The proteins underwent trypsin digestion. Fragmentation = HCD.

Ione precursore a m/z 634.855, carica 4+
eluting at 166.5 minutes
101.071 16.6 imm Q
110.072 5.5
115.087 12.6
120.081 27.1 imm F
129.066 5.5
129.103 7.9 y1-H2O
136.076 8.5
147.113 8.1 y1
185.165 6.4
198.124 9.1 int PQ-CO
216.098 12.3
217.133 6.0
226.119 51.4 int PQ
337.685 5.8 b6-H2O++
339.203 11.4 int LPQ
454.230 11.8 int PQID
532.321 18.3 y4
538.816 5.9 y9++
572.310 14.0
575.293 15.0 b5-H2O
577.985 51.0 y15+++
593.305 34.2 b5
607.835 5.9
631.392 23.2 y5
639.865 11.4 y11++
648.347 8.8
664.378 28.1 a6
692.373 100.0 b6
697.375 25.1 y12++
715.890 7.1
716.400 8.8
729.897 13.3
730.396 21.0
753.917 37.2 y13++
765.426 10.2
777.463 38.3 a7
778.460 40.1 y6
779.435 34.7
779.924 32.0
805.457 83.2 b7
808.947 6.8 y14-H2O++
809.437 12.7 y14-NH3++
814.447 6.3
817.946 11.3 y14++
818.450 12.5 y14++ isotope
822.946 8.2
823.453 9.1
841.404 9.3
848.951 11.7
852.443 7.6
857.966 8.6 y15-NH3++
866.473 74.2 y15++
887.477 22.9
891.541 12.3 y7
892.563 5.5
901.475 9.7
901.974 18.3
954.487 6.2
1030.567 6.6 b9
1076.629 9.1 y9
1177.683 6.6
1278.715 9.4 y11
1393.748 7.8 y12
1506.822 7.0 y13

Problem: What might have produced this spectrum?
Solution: {"RTFSTVLPQIDTTGQLFVQTRK": "99%"}

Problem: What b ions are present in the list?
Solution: b5, b6, b7 and b9.

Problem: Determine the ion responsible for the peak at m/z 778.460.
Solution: That peak, m/z 778.460, is y6: the last 6 residues (FVQTRK), charge 1+.

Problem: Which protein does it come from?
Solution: Acyl-CoA dehydrogenase family member 11 (ACAD11, Q709F0), residues 357 to 378.